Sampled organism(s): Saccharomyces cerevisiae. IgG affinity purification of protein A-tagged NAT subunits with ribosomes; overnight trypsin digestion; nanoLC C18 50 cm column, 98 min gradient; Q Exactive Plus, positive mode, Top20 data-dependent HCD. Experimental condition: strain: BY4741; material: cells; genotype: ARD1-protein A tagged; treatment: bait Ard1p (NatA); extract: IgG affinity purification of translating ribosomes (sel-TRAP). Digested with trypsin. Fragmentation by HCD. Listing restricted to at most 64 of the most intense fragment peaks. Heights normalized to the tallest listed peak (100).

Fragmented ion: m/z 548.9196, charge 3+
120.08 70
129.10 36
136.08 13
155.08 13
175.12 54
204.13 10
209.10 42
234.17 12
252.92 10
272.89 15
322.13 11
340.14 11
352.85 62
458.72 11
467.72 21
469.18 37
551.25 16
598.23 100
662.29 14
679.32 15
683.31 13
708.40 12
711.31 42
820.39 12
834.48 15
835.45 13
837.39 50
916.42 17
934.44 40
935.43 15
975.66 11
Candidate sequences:
#1 HAMEELPGTQFNDR [99%]
Mods: none
Error: +0.5 ppm
Explained intensity: 70%
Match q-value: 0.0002
Protein: Splicing factor MUD2 (MUD2, P36084)
Explained peaks: b5 at 598.23, imm F at 120.08, y1 at 175.12, y7 at 837.39, b6 at 711.31, b2 at 209.10, y8 at 934.44, b4 at 469.18, y8 2+ at 467.72, y8-H2O at 916.42, y4 at 551.25, y5 at 679.32, y5-NH3 at 662.29, int. PG at 155.08, y8-H2O 2+ at 458.72, b3-H2O at 322.13, b3 at 340.14